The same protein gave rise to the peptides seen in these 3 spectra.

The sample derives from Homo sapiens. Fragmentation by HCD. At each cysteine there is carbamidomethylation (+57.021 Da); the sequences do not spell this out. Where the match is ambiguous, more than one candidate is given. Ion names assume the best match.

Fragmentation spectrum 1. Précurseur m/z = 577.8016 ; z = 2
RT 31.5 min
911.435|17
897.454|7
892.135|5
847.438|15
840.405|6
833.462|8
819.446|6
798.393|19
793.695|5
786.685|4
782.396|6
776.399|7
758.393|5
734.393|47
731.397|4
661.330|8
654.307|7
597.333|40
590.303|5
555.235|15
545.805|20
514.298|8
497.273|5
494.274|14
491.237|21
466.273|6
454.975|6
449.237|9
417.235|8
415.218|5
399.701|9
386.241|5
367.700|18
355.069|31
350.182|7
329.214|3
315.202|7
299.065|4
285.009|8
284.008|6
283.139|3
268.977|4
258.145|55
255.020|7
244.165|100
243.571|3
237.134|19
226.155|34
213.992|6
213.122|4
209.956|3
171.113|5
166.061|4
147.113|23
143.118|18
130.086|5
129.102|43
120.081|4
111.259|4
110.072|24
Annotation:
* 110.072 = immonium H
* 129.102 = y1-H2O
* 130.086 = y1-NH3
* 147.113 = y1
* 226.155 = y2-H2O
* 244.165 = y2
* 258.145 = b3
* 315.202 = y3
* 367.700 = y7-CH4SO^2
* 386.241 = y4
* 399.701 = y7^2
* 417.235 = y8-CH4SO^2
* 449.237 = y8^2
* 494.274 = b5
* 497.273 = y5-NH3
* 514.298 = y5
* 545.805 = parent-CH4SO^2
* 597.333 = y6-CH4SO
* 661.330 = y6
* 734.393 = y7-CH4SO
* 798.393 = y7
* 833.462 = y8-CH4SO
* 840.405 = b8
* 847.438 = b9-CH4SO
* 897.454 = y8
* 911.435 = b9
Candidate: SGIVHM(ox)QAAPK
Confidence: 99%

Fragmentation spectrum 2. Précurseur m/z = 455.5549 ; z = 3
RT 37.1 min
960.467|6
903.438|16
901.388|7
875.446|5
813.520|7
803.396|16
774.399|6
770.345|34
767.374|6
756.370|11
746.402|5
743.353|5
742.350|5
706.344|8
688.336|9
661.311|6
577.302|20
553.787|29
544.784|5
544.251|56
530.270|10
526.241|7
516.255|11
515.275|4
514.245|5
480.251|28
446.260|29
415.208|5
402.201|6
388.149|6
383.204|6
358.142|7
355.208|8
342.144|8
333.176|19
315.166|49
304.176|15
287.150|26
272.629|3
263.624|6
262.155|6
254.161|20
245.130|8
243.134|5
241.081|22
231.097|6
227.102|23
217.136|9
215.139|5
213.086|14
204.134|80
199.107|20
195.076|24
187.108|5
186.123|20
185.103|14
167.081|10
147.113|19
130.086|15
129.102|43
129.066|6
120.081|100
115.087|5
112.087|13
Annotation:
* 112.087 = immonium R-NH3
* 120.081 = immonium F
* 129.102 = y1-H2O
* 130.086 = y1-NH3
* 147.113 = y1
* 186.123 = y2-H2O
* 187.108 = y2-NH3
* 199.107 = internal-PE-CO
* 204.134 = y2
* 215.139 = internal-LQ(deam)-CO
* 217.136 = internal-ML-CO
* 227.102 = internal-PE
* 231.097 = a2
* 241.081 = b2-H2O
* 243.134 = internal-LQ(deam)
* 245.130 = internal-ML
* 254.161 = internal-RP
* 272.629 = b4-H2O^2
* 304.176 = internal-FR
* 315.166 = y3-H2O
* 333.176 = y3
* 358.142 = internal-PEM
* 383.204 = internal-RPE
* 388.149 = b3-H2O
* 402.201 = y7^2
* 446.260 = y4
* 480.251 = y8^2
* 514.245 = internal-RPEM
* 530.270 = internal-EFRP
* 544.251 = b4-H2O
* 544.784 = y9-H2O^2
* 553.787 = y9^2
* 577.302 = y5
* 688.336 = y6-H2O
* 706.344 = y6
* 770.345 = b6-H2O
* 803.396 = y7
* 901.388 = b7-H2O
Candidate: EEFRPEMLQ(deam)GK
Confidence: 99%

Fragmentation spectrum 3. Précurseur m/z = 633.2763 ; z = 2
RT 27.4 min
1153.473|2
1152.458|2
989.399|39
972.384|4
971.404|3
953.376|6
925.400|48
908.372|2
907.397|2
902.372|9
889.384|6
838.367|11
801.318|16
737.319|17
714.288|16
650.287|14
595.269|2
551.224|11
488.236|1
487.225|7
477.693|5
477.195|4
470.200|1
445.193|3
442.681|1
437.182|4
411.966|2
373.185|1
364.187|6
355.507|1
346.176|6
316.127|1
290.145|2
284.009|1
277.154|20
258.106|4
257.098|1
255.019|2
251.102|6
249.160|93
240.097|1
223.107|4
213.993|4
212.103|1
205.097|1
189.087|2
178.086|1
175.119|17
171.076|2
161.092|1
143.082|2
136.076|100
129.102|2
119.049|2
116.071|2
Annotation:
* 136.076 = immonium Y
* 161.092 = internal-ST-CO
* 171.076 = internal-ST-H2O
* 175.119 = y1
* 189.087 = internal-ST
* 223.107 = internal-YS-CO
* 249.160 = a2
* 251.102 = internal-YS
* 277.154 = b2
* 290.145 = y2
* 346.176 = b3-H2O
* 364.187 = b3
* 373.185 = y3-CH4SO
* 437.182 = y3
* 442.681 = y7-H2O^2
* 487.225 = y4-CH4SO
* 551.224 = y4
* 650.287 = y5-CH4SO
* 714.288 = y5
* 737.319 = y6-CH4SO
* 801.318 = y6
* 838.367 = y7-CH4SO
* 902.372 = y7
* 925.400 = y8-CH4SO
* 972.384 = y8-NH3
* 989.399 = y8
* 1152.458 = y9
Candidate: LYSTSYNM(ox)DR
Confidence: 99%

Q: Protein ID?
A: 11-beta-hydroxysteroid dehydrogenase 1 (HSD11B1, P28845).

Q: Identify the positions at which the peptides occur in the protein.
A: EEFRPEMLQGK (25-35), SGIVHMQAAPK (228-238), LYSTSYNMDR (279-288).

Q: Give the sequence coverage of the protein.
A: 11% of the sequence (32 out of 292 residues).